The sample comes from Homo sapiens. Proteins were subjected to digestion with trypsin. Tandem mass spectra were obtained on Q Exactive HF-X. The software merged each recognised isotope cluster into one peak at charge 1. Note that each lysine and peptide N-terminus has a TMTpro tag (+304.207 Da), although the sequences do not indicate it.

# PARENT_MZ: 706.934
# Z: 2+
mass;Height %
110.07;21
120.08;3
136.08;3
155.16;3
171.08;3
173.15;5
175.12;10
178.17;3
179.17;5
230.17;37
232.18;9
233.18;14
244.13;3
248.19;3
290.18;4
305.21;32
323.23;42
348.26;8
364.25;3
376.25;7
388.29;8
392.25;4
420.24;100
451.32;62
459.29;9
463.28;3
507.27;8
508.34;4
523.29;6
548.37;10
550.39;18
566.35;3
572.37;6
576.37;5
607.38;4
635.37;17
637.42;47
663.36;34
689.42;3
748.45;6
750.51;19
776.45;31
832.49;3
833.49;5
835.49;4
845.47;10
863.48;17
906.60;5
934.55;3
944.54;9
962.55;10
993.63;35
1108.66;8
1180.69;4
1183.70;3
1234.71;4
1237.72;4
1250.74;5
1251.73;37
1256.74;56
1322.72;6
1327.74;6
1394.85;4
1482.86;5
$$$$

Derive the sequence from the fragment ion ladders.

The neutral mass is 1411.853 Da for the 2+ precursor at m/z 706.934.

y ions: C-terminus first, starting mass water plus a proton (19.018):
y1 451.32: +432.30 = K(+304.21)
y2 550.39: +99.07 = V
y3 637.42: +87.03 = S
y4 750.51: +113.09 = L/I
y ion 906.60: +156.09 = a gap, perhaps R, or G + V
y ion 993.63: +87.03 = S
Last y ion to MH+: 419.23 = tentatively D, after taking off the terminal +304.21

b series read N-terminus first; origin at a proton (1.007):
b1 420.24: +419.23 = tentatively D, after taking off the terminal +304.21
b2 507.27: +87.03 = S
b ion 663.36: +156.09 = a gap, perhaps R, or G + V
b ion 776.45: +113.09 = L/I
b ion 863.48: +87.03 = S
b ion 962.55: +99.07 = V
Subtract the last b ion from the whole peptide (MH+, less water): 432.30 = K(+304.21)

Result: {419.23}S{156.09}LSVK, incomplete where a mass is shown. I and L are not distinguished.

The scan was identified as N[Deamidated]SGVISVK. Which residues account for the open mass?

Gap 419.23 -> [TMTpro]-N[Deamidated] (419.234)
Gap 156.09 -> GV (156.090)
Calculated mass 1411.853 Da; observed 1411.853 Da.

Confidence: 0.99
Ion assignments: internal SGV at 244.13, cleaved tag at 305.21, a1 at 392.25, b1 at 420.24, y1 at 451.32, b2 at 507.27, y2 at 550.39, a4 at 635.37, y3 at 637.42, b4 at 663.36, a5 at 748.45, y4 at 750.51, b5 at 776.45, b6-18 at 845.47, b6 at 863.48, y6 at 906.60, a7 at 934.55, b7-18 at 944.54, b7 at 962.55, y7 at 993.63